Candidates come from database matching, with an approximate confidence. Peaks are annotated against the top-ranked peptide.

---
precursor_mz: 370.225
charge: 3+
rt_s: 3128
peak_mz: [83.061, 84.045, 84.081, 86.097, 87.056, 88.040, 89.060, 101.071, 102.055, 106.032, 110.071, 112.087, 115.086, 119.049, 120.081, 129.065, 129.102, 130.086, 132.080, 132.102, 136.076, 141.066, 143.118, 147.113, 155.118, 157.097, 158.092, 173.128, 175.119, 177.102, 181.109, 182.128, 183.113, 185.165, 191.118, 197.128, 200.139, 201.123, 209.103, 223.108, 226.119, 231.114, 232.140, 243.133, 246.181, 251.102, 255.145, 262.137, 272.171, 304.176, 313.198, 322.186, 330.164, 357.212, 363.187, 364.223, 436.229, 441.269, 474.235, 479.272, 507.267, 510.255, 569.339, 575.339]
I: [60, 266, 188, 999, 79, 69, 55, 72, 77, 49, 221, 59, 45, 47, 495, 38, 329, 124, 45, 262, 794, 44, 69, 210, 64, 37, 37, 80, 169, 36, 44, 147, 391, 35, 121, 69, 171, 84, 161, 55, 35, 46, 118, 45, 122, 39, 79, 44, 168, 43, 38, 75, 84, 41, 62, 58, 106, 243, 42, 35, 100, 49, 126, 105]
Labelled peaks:
175.119: y(1)
272.171: y(2)
569.339: y(5)
441.269: y(8)²⁺
158.092: y(1)-NH3
255.145: y(2)-NH3
101.071: a(1)
200.139: a(2)
364.223: precursor-H2O³⁺
313.198: internal GVR
84.045: imm Q-NH3
86.097: imm L/I
112.087: imm R-NH3
Top candidate: QVGVRPSIPR (0.90)
Modified residues: none
Chemical formula: C48H85N17O13
Calculated mass: 1107.6513 Da
Matched intensity: 30%
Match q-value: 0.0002
Neutral mass: 1107.653 Da

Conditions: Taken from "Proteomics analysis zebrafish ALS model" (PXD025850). The sample derives from Danio rerio. Experimental condition: material: whole larvae; time: 6 days post fertilization. The proteins underwent trypsin digestion. Data acquired on Q Exactive.